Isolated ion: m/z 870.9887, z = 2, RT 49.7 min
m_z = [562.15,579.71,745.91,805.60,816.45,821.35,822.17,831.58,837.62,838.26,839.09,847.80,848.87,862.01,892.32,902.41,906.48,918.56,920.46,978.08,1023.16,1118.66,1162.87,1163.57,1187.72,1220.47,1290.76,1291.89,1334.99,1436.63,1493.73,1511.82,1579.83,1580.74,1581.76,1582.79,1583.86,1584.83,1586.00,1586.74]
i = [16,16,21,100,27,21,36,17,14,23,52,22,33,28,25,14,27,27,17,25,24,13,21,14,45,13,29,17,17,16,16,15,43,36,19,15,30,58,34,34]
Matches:
1. (ac)-AHRFPALTPEQK(tmtpro) [high]
Chemical formula: C73[13C]7H126N20[15N]2O21
Monoisotopic mass: 1739.9643 Da
Mass error: -0.9 ppm
Intensity explained: 33%
Cleavages seen: 7 of 11
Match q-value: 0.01
Organism: Mus musculus
Neutral mass: 1739.963 Da
Order not shown by the fragments: A1-H2, P5-L7, P9-E10
Peak labels: y(2) 579.71, y(4) 805.60, y(5) 906.48, y(8) 1187.72, y(9) 1334.99, y(10)++ 745.91, b(10) 1162.87, b(11) 1290.76, b(8)-H2O 918.56, p-H2O++ 862.01, b(11) isotope 1291.89

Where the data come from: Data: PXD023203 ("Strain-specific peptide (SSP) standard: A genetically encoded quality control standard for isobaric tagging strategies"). The sample analysed here came from Mus musculus. Mouse liver proteins digested with trypsin, peptides labelled with TMTpro 16-plex, pooled 1:1 across channels, C18 SPE; Orbitrap Eclipse LC-MS with hrMS2, SPS-MS3 or RTS-MS3 acquisition, with or without FAIMS. Sample conditions: material: liver; mixed channels: liver from 8 mouse strains (129S1/SvImJ, A/J, C57BL/6J, CAST/EiJ, NOD/ShiLtJ, NZO/HlLtJ, PWK/PhJ, WSB/EiJ). Cleaved with trypsin. Data were collected with CID fragmentation on Orbitrap Eclipse. The fragment scans are low resolution (about ±0.5 m/z).